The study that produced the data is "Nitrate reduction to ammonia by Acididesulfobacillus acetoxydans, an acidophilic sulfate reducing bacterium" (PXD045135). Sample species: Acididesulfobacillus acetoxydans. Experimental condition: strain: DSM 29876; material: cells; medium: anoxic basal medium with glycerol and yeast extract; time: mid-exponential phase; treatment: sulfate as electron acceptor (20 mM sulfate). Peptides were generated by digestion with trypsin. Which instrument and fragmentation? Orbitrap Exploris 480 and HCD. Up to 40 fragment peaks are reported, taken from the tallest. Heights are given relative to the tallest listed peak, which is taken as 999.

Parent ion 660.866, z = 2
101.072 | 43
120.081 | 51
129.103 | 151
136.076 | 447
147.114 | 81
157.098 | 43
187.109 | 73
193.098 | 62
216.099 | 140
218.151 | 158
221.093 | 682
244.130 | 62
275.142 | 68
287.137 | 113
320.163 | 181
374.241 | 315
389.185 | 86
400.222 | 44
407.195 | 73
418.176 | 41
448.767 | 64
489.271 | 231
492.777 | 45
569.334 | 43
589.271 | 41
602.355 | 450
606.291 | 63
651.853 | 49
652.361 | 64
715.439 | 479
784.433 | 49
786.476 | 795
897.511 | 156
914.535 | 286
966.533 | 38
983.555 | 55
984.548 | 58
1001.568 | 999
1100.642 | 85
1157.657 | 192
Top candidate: YGVSQAILDGVAK (near certain)
Modified residues: none | Intensity explained: 94% | Organism: Acididesulfobacillus acetoxydans | Stretches of unproven order: G10-V11
Peak annotations:
y1: 147.114
y2: 218.151
y4: 374.241
y5: 489.271
y6: 602.355
y7: 715.439
y8: 786.476
y9: 914.535
y10: 1001.568
y11: 1100.642
y12: 1157.657
b2: 221.093
b3: 320.163
b4: 407.195
b6: 606.291
y1-H2O: 129.103
y9-NH3: 897.511
y9-H2O^2: 448.767
y10-H2O: 983.555
y10-NH3: 984.548
y10-NH3^2: 492.777
b4-H2O: 389.185
a2: 193.098
internal-GV: 157.098
internal-VS: 187.109
internal-SQ: 216.099
internal-GVS: 244.130
internal-SQA: 287.137
internal-SQAI: 400.222
immonium Q: 101.072
immonium Y: 136.076